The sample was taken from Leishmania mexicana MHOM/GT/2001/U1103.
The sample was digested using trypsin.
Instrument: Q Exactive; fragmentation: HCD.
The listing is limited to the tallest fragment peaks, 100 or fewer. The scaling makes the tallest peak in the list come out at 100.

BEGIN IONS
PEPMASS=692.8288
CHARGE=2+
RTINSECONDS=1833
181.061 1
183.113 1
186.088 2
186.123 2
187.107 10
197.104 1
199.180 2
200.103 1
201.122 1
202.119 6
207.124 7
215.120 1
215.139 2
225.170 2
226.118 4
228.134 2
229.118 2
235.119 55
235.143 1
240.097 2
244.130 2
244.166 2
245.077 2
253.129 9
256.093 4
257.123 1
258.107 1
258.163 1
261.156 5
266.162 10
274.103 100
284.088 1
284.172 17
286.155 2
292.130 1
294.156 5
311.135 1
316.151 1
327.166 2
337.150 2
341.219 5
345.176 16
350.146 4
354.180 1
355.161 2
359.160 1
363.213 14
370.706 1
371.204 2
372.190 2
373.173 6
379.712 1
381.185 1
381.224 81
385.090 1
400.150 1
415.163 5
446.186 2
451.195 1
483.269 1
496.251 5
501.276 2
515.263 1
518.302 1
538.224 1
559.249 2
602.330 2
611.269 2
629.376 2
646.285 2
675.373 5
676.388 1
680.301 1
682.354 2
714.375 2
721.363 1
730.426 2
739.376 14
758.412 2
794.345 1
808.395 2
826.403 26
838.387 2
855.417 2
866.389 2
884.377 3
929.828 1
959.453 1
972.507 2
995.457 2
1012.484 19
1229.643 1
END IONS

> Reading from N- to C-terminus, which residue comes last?
Lysine, i.e. K.

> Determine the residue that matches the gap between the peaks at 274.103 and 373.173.
The spacing of 99.070 matches valine (V), whose residue mass is 99.068.

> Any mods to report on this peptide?
No, none.

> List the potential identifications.
* TGDVWSGSVDPHK | 99%

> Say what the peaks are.
ion	m/z
b3	274.103
y3	381.224
internal PH	235.119
y8	826.403
y9	1012.484
y2	284.172
a4	345.176
y7	739.376
y3-H2O	363.213
internal SV	187.107
y2-H2O	266.162
internal PH-CO	207.124
b4	373.173
y4	496.251
internal GSV-H2O	226.118
b3-H2O	256.093
internal DPH	350.146
y6	682.354
b4-H2O	355.161
internal GSV	244.130
internal VW	286.155
b5	559.249
b6	646.285
y8-H2O	808.395
y9-NH3	995.457
y7-H2O	721.363

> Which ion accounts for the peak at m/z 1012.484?
m/z 1012.484 is identified as y9, representing the last 9 residues (WSGSVDPHK), charge 1+.

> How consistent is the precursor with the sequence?
The calculated m/z equals 692.8282; accordingly, the error equals +0.8 ppm.

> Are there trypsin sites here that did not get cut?
No missed cleavages.